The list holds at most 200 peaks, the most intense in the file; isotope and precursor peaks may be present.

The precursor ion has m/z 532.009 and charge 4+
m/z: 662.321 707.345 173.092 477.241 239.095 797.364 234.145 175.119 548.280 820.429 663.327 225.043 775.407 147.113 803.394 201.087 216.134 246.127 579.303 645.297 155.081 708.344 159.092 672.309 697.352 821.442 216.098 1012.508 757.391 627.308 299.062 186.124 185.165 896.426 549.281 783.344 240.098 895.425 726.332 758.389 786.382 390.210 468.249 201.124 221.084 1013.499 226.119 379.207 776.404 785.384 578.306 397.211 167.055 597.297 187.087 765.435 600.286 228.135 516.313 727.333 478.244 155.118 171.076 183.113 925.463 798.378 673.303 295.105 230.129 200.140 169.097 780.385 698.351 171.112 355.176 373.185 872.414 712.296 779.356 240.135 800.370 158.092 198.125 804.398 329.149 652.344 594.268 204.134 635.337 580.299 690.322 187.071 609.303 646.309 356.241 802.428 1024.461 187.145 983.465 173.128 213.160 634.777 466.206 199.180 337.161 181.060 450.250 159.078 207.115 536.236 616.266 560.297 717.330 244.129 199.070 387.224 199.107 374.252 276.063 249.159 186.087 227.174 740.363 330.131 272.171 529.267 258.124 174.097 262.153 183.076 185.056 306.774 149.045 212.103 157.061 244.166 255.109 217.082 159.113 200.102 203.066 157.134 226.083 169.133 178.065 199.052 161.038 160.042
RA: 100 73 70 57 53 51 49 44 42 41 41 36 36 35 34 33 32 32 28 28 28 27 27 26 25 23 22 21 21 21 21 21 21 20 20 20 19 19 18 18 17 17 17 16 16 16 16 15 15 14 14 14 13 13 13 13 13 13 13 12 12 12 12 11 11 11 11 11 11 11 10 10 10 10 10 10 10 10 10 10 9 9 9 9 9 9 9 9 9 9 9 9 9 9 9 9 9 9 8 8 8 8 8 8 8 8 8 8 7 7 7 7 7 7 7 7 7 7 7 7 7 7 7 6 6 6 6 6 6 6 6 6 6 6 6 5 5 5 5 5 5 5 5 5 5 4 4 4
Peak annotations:
* 147.113 = y1+
* 173.092 = a2+
* 174.097 = a2+ 13C
* 183.076 = b2-H2O+
* 199.107 = y3++
* 201.087 = b2+
* 216.134 = y2-H2O+
* 234.145 = y2+
* 329.149 = b3+
* 330.131 = int. AEE
* 397.211 = y3+
* 468.249 = y4+
* 597.297 = y5+
* 726.332 = y6+
* 727.333 = y6+ 13C
* 779.356 = y7-H2O+
* 797.364 = y7+
* 925.463 = y8+
* 1012.508 = y9+
Sequence: AEQSGDRANAISKAEEAYSK
Conf.: 0.99
Elemental formula: C87H141N27O35
Matched intensity: 18%
Cleavages seen: 11 of 19
Taxon: Elysia crispata
Probably co-isolated: LQHAQELLNASQSR (3+, m/z 532.28): y1+ 175.119, y2+ 262.153, b3+ 379.207, y3+ 390.210, b4+ 450.250, y4+ 477.241, y5+ 548.280, b5+ 578.306, y6+ 662.321, b6+ 707.345, y7+ 775.407, b7+ 820.429

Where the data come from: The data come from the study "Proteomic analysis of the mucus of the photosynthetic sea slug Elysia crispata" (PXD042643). The sample analysed here came from Elysia crispata. The protein sample was treated with trypsin for digestion. Instrument and fragmentation method: Q Exactive, HCD.